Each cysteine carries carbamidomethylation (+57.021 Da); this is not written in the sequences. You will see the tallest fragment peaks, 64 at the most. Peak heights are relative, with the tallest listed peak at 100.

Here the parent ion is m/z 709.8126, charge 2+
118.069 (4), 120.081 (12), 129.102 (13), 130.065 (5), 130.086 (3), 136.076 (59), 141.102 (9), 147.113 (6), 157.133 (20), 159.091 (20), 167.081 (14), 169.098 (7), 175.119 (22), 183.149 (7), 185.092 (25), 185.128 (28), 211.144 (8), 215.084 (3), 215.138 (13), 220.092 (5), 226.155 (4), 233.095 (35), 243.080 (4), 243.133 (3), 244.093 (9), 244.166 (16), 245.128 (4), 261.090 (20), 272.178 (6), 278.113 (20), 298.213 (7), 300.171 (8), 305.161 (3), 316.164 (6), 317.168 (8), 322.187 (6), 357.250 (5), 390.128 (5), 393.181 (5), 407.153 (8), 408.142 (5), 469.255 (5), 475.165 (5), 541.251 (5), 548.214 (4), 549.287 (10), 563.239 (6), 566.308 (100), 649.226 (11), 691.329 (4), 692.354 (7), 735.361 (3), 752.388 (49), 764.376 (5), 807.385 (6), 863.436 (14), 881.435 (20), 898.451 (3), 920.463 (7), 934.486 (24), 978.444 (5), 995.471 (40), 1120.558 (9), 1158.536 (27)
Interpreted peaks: 120.081 -> immonium F, 136.076 -> immonium Y, 159.091 -> immonium W, 175.119 -> y1+, 233.095 -> a2+, 243.080 -> b2-H2O+, 244.093 -> internal NE, 245.128 -> internal PF, 261.090 -> b2+, 278.113 -> internal YN, 305.161 -> y2-NH3+, 322.187 -> y2+, 407.153 -> internal YNE, 469.255 -> y3+, 549.287 -> y4-NH3+, 566.308 -> y4+, 649.226 -> b5-H2O+, 735.361 -> y5-NH3+, 752.388 -> y5+, 881.435 -> y6+, 978.444 -> y7-NH3+, 995.471 -> y7+, 1158.536 -> y8+
Suggested sequence: EMYNEWPFFR [almost certain]
Modifications: none
Molecular formula: C68H87N15O17S
Monoisotopic mass: 1417.6125 Da
Mass error: -1.3 ppm
Cleavages seen: 8 of 9

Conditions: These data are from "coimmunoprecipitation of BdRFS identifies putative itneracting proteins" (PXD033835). The biological material was derived from Brachypodium distachyon. Digestion protease: trypsin. What were the spectra measured on? Q Exactive HF. Processing: isotope clusters collapsed and converted to charge 1; other peaks left as measured.